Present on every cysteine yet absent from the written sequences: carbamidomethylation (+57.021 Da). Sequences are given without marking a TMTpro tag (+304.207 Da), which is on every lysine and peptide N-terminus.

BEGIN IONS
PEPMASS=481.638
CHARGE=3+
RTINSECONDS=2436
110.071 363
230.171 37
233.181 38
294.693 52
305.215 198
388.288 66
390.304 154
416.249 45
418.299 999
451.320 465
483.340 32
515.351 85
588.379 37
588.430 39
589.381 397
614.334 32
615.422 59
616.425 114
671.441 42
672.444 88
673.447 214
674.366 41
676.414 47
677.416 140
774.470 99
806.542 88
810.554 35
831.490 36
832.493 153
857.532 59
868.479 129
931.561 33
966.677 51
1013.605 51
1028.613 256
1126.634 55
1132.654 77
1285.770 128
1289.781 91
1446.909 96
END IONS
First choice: LPVGPSHK 99%
Mods: only the fixed ones; Molecular formula: C54[13C]14H113N13[15N]4O16; Intensity explained: 46%; Cleavages seen: 5 of 7; Species: Rattus norvegicus; Measured neutral mass: 1441.892 Da; Order not fixed by the main ion series: V3-G4, P5-S6
Peak labels:
110.071	imm H
294.693	y2^2
305.215	cleaved tag
390.304	a1
418.299	b1
451.320	y1
515.351	b2
588.379	y2
671.441	b4

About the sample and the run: Species of origin: Rattus norvegicus. The sample: material: hippocampus; time: aged (70 weeks old at start); tmt mix: ethanol gavage and water gavage rats; fraction: 16. The proteins underwent trypsin digestion. Analysis was carried out on Q Exactive HF.